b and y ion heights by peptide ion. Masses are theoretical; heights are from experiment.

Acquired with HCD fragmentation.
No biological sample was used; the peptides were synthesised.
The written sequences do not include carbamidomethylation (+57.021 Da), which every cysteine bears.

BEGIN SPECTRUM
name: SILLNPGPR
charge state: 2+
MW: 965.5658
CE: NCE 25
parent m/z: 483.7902
Product m/z | intensity | label
:--- | :--- | :---
175.119 | 0.01 | y1
201.123 | 0.51 | b2
213.627 | 0.01 | y4 2+
270.648 | 0.04 | y5 2+
272.172 | 0.02 | y2
314.207 | 0.33 | b3
327.190 | 0.01 | y6 2+
329.193 | 0.02 | y3
383.732 | 0.13 | y7 2+
426.246 | 0.49 | y4
427.292 | 0.05 | b4
440.274 | 0.01 | y8 2+
540.289 | 0.55 | y5
638.387 | 0.01 | b6
653.373 | 0.56 | y6
766.457 | 1.00 | y7
END SPECTRUM

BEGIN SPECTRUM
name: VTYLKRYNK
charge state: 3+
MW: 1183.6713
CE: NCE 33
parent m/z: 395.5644
Product m/z | intensity | label
:--- | :--- | :---
147.113 | 0.14 | y1
201.123 | 0.14 | b2
261.156 | 0.07 | y2
354.711 | 0.08 | y5 2+
411.253 | 0.35 | y6 2+
424.219 | 0.06 | y3
492.785 | 0.52 | y7 2+
543.309 | 0.58 | y8 2+
580.320 | 0.50 | y4
708.415 | 0.89 | y5
821.499 | 1.00 | y6
984.562 | 0.08 | y7
END SPECTRUM

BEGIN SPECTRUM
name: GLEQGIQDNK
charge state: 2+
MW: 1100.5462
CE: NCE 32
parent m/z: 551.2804
Product m/z | intensity | label
:--- | :--- | :---
147.113 | 0.10 | y1
171.113 | 0.96 | b2
261.156 | 0.52 | y2
300.155 | 0.21 | b3
309.166 | 0.01 | y5 2+
337.677 | 0.01 | y6 2+
376.183 | 0.46 | y3
401.706 | 0.04 | y7 2+
428.214 | 0.06 | b4
466.228 | 0.02 | y8 2+
485.235 | 0.05 | b5
504.241 | 0.54 | y4
522.770 | 0.01 | y9 2+
598.320 | 0.03 | b6
617.325 | 0.17 | y5
674.347 | 1.00 | y6
726.378 | 0.01 | b7
802.405 | 0.24 | y7
841.405 | 0.01 | b8
931.448 | 0.33 | y8
955.448 | 0.01 | b9
END SPECTRUM

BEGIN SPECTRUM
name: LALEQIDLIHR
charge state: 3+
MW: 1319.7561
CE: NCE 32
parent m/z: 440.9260
Product m/z | intensity | label
:--- | :--- | :---
156.593 | 0.02 | y2 2+
175.119 | 0.38 | y1
185.128 | 0.62 | b2
213.135 | 0.02 | y3 2+
269.677 | 0.05 | y4 2+
298.213 | 0.05 | b3
312.178 | 0.53 | y2
327.190 | 0.06 | y5 2+
383.732 | 0.05 | y6 2+
425.262 | 0.46 | y3
427.255 | 0.05 | b4
447.761 | 0.05 | y7 2+
512.283 | 0.07 | y8 2+
538.346 | 0.58 | y4
555.314 | 0.05 | b5
568.825 | 0.05 | y9 2+
604.343 | 0.03 | y10 2+
653.373 | 1.00 | y5
668.398 | 0.01 | b6
766.457 | 0.59 | y6
783.425 | 0.02 | b7
894.516 | 0.39 | y7
896.509 | 0.04 | b8
1023.558 | 0.20 | y8
1136.642 | 0.01 | y9
END SPECTRUM

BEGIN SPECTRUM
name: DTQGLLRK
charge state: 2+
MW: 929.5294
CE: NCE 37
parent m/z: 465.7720
Product m/z | intensity | label
:--- | :--- | :---
147.113 | 0.33 | y1
217.082 | 0.15 | b2
303.214 | 0.11 | y2
357.735 | 0.04 | y6 2+
402.162 | 0.05 | b4
408.259 | 0.05 | y7 2+
416.298 | 0.19 | y3
529.382 | 0.14 | y4
586.404 | 1.00 | y5
714.462 | 0.48 | y6
END SPECTRUM

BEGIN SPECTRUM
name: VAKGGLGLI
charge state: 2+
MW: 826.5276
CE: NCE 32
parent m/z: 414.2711
Product m/z | intensity | label
:--- | :--- | :---
132.102 | 1.00 | y1
171.113 | 0.13 | b2
245.186 | 0.11 | y2
292.182 | 0.01 | b7 2+
299.208 | 0.05 | b3
302.207 | 0.01 | y3
356.229 | 0.16 | b4
413.251 | 0.44 | b5
526.335 | 0.54 | b6
529.334 | 0.02 | y6
583.356 | 0.65 | b7
657.429 | 0.23 | y7
696.440 | 0.29 | b8
728.466 | 0.24 | y8
END SPECTRUM

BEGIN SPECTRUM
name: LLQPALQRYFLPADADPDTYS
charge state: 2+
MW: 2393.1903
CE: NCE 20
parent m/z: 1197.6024
Product m/z | intensity | label
:--- | :--- | :---
227.175 | 0.04 | b2
355.234 | 0.15 | b3
523.324 | 0.02 | b5
582.241 | 0.64 | y5
636.408 | 0.05 | b6
697.268 | 0.12 | y6
764.466 | 0.04 | b7
768.305 | 0.06 | y7
813.954 | 0.02 | b14 2+
883.332 | 0.04 | y8
906.986 | 0.05 | b16 2+
920.568 | 0.03 | b8
954.369 | 0.02 | y9
1013.026 | 0.09 | b18 2+
1020.489 | 0.22 | y18 2+
1051.422 | 1.00 | y10
1063.549 | 0.10 | b19 2+
1083.631 | 0.04 | b9
1084.518 | 0.13 | y19 2+
1145.081 | 0.18 | b20 2+
1164.505 | 0.17 | y11
1230.699 | 0.19 | b10
1311.574 | 0.03 | y12
1343.783 | 0.85 | b11
1511.873 | 0.05 | b13
1626.900 | 0.05 | b14
1630.738 | 0.02 | y14
1697.937 | 0.08 | b15
1758.797 | 0.02 | y15
1812.964 | 0.19 | b16
END SPECTRUM

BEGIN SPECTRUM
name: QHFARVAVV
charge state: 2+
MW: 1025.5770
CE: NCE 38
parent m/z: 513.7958
Product m/z | intensity | label
:--- | :--- | :---
118.086 | 0.09 | y1
217.155 | 0.05 | y2
266.125 | 0.06 | b2
370.204 | 0.02 | b6 2+
405.722 | 0.02 | b7 2+
413.193 | 0.02 | b3
449.767 | 0.05 | y8 2+
455.256 | 0.06 | b8 2+
543.361 | 0.06 | y5
614.398 | 0.30 | y6
739.400 | 0.02 | b6
761.467 | 1.00 | y7
810.437 | 0.03 | b7
898.526 | 0.05 | y8
END SPECTRUM

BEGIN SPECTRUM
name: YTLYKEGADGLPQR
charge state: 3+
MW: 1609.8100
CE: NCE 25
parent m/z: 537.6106
Product m/z | intensity | label
:--- | :--- | :---
175.119 | 0.03 | y1
200.619 | 0.15 | y3 2+
257.161 | 0.01 | y4 2+
265.118 | 0.32 | b2
285.672 | 0.01 | y5 2+
303.178 | 0.02 | y2
343.185 | 0.01 | y6 2+
378.202 | 0.02 | b3
378.704 | 0.01 | y7 2+
399.705 | 0.01 | b6 2+
400.230 | 0.66 | y3
407.214 | 0.01 | y8 2+
428.216 | 0.01 | b7 2+
463.735 | 0.01 | b8 2+
471.736 | 0.01 | y9 2+
513.314 | 0.03 | y4
521.248 | 0.01 | b9 2+
535.783 | 0.26 | y10 2+
541.266 | 0.01 | b4
549.759 | 0.03 | b10 2+
570.336 | 0.14 | y5
606.301 | 0.01 | b11 2+
617.315 | 0.44 | y11 2+
669.361 | 0.01 | b5
673.857 | 1.00 | y12 2+
685.363 | 0.08 | y6
724.381 | 0.44 | y13 2+
756.400 | 0.02 | y7
798.403 | 0.01 | b6
813.421 | 0.08 | y8
855.425 | 0.01 | b7
926.462 | 0.01 | b8
942.464 | 0.10 | y9
1041.489 | 0.01 | b9
1070.559 | 0.02 | y10
1098.510 | 0.08 | b10
1211.594 | 0.01 | b11
1233.622 | 0.01 | y11
END SPECTRUM

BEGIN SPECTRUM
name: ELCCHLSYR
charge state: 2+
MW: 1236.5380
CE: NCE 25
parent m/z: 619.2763
Product m/z | intensity | label
:--- | :--- | :---
175.119 | 0.25 | y1
243.134 | 0.11 | b2
338.182 | 0.16 | y2
418.198 | 0.08 | y6 2+
425.214 | 0.62 | y3
498.213 | 1.00 | y7 2+
538.298 | 0.42 | y4
554.755 | 0.30 | y8 2+
675.357 | 0.37 | y5
700.254 | 0.13 | b5
813.338 | 0.31 | b6
835.388 | 0.43 | y6
995.419 | 0.43 | y7
1063.434 | 0.09 | b8
END SPECTRUM

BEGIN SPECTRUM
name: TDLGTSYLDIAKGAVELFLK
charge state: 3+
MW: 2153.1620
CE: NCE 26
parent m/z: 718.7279
Product m/z | intensity | label
:--- | :--- | :---
147.113 | 0.03 | y1
217.082 | 0.36 | b2
260.197 | 0.06 | y2
330.166 | 0.11 | b3
387.187 | 0.02 | b4
407.265 | 0.02 | y3
594.871 | 0.04 | y11 2+
652.385 | 0.02 | y12 2+
708.927 | 0.07 | y13 2+
790.458 | 0.13 | y14 2+
833.974 | 0.41 | y15 2+
876.519 | 0.10 | y8
884.498 | 0.31 | y16 2+
913.009 | 1.00 | y17 2+
947.993 | 0.11 | b18 2+
969.551 | 0.64 | y18 2+
1027.064 | 0.08 | y19 2+
END SPECTRUM

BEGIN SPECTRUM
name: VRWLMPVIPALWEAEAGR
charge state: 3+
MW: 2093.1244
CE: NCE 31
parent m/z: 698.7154
Product m/z | intensity | label
:--- | :--- | :---
175.119 | 0.10 | y1
232.140 | 0.03 | y2
303.178 | 0.15 | y3
343.694 | 0.03 | b5 2+
392.220 | 0.16 | b6 2+
409.693 | 0.02 | y7 2+
432.220 | 0.11 | y4
442.256 | 0.02 | b3
466.235 | 0.02 | y8 2+
498.297 | 0.08 | b8 2+
503.257 | 0.36 | y5
550.280 | 0.57 | y10 2+
555.340 | 0.03 | b4
582.342 | 0.03 | b10 2+
606.822 | 0.03 | y11 2+
632.300 | 0.50 | y6
686.381 | 0.42 | b5
818.379 | 0.77 | y7
882.502 | 0.93 | b7
931.463 | 0.32 | y8
995.586 | 0.98 | b8
1002.500 | 0.18 | y9
1099.553 | 1.00 | y10
1163.676 | 0.14 | b10
1212.637 | 0.03 | y11
1276.760 | 0.08 | b11
END SPECTRUM

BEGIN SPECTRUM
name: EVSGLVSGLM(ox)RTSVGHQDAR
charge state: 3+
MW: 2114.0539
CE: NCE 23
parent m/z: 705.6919
Product m/z | intensity | label
:--- | :--- | :---
229.118 | 0.25 | b2
246.156 | 0.48 | y2
316.150 | 0.04 | b3
486.256 | 0.17 | b5
585.324 | 0.12 | b6
626.300 | 0.04 | y5
637.307 | 0.06 | y11 2+
672.356 | 0.06 | b7
683.322 | 0.10 | y6
722.360 | 0.28 | y13 2+
765.876 | 0.68 | y14 2+
813.917 | 0.04 | b16 2+
815.410 | 0.75 | y15 2+
871.952 | 0.09 | y16 2+
900.463 | 0.22 | y17 2+
935.460 | 0.45 | b18 2+
943.979 | 1.00 | y18 2+
END SPECTRUM

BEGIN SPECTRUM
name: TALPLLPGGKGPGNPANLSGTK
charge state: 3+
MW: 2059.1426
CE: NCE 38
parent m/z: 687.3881
Product m/z | intensity | label
:--- | :--- | :---
147.113 | 0.12 | y1
173.092 | 1.00 | b2
248.160 | 0.11 | y2
286.176 | 0.12 | b3
305.182 | 0.21 | y3
310.174 | 0.03 | y6 2+
383.229 | 0.09 | b4
392.214 | 0.31 | y4
394.219 | 0.05 | y8 2+
496.313 | 0.07 | b5
505.298 | 0.11 | y5
528.278 | 0.02 | y11 2+
556.788 | 0.02 | y12 2+
609.397 | 0.01 | b6
619.341 | 0.12 | y6
620.836 | 0.05 | y13 2+
649.347 | 0.06 | y14 2+
677.857 | 0.09 | y15 2+
690.378 | 0.04 | y7
726.384 | 0.66 | y16 2+
782.926 | 0.10 | y17 2+
787.431 | 0.42 | y8
839.468 | 0.01 | y18 2+
887.994 | 0.02 | y19 2+
901.474 | 0.05 | y9
958.495 | 0.04 | y10
1055.548 | 0.18 | y11
1112.569 | 0.27 | y12
1240.664 | 0.02 | y13
1297.686 | 0.01 | y14
1354.707 | 0.04 | y15
1451.760 | 0.10 | y16
END SPECTRUM